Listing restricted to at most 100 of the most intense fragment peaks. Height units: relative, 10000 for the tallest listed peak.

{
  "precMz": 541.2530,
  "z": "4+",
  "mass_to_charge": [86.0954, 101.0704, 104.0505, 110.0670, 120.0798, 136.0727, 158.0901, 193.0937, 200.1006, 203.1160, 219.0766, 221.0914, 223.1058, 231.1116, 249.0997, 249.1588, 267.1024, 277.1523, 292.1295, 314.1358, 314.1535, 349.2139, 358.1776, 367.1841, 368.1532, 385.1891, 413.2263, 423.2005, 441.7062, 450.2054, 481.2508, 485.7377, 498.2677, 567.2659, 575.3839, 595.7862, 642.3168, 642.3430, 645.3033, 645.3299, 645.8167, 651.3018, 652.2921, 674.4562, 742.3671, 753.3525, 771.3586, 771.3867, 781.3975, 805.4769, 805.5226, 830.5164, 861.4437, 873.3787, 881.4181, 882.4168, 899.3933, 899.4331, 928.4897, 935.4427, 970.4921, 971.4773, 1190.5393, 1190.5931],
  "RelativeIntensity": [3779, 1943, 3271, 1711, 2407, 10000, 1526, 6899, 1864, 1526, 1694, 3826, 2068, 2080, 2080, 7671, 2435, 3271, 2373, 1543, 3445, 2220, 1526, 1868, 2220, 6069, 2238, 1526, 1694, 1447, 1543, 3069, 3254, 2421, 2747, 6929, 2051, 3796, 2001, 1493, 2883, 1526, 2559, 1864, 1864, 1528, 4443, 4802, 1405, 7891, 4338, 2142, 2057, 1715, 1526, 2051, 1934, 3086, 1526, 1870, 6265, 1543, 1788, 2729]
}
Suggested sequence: NAQAIEDMVGYAQETQHEK (99%)
Elemental formula: C90H140N26O34S
Backbone bonds with an ion: 9 of 18
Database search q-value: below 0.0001
Source protein: 26S proteasome non-ATPase regulatory subunit 1 (PSMD1, Q99460)
Location: 525-543
Neutral mass: 2160.983 Da
Order taken from the database: N1-A4, E6-M8, T15-K19
Peaks accounted for: 642.3168 is y_5, 771.3586 is y_6, 899.4331 is y_7, 485.7377 is y_8^2+, 567.2659 is y_9^2+, 1190.5393 is y_10, 595.7862 is y_10^2+, 645.3033 is y_11^2+, 385.1891 is b_4, 498.2677 is b_5, 873.3787 is b_8, 753.3525 is y_6-18, 881.4181 is y_7-18, 441.7062 is y_7-17^2+, 368.1532 is b_4-17, 158.0901 is a_2, 292.1295 is GYA internal, 86.0954 is imm L/I, 101.0704 is imm Q, 104.0505 is imm M

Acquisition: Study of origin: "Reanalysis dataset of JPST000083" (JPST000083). The sample was obtained from Homo sapiens. Conditions of this sample: strain: 414C2 induced pluripotent stem cell line; material: cells. Digestion protease: trypsin. The instrument used was TripleTOF 5600.